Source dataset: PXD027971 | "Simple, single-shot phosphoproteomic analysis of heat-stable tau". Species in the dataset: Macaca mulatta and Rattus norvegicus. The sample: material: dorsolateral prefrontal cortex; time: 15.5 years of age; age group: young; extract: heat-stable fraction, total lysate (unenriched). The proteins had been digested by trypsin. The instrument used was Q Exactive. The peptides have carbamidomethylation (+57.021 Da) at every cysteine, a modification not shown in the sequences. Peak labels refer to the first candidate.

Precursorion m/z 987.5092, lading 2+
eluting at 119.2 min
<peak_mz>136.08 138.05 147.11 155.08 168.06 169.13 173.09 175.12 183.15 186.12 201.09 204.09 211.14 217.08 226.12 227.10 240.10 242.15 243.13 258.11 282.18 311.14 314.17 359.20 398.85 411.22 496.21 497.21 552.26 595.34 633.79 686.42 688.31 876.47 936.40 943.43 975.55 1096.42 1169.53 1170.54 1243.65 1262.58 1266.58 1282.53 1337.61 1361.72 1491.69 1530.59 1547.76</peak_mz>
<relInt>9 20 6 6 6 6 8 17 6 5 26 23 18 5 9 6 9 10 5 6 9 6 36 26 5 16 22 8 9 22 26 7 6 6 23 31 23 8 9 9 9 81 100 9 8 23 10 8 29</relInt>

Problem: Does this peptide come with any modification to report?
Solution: The answer is yes: deamidation on Q10.

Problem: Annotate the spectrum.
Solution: y1 +K = 147.11; y6 = 688.31; y9 +PAS = 943.43; y11 +PQ(+0.98) = 1169.53; y12 +P = 1266.58; y12++ = 633.79; y13 +A = 1337.61; y15 +PL = 1547.76; b2 +EA = 201.09; b3 +L = 314.17; a2 = 173.09; PLA internal = 282.18; y11 isotope = 1170.54

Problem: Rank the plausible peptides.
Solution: EALLPLAPPQ(+0.98)PASPAEEDK 95%

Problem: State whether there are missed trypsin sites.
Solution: Count: 0.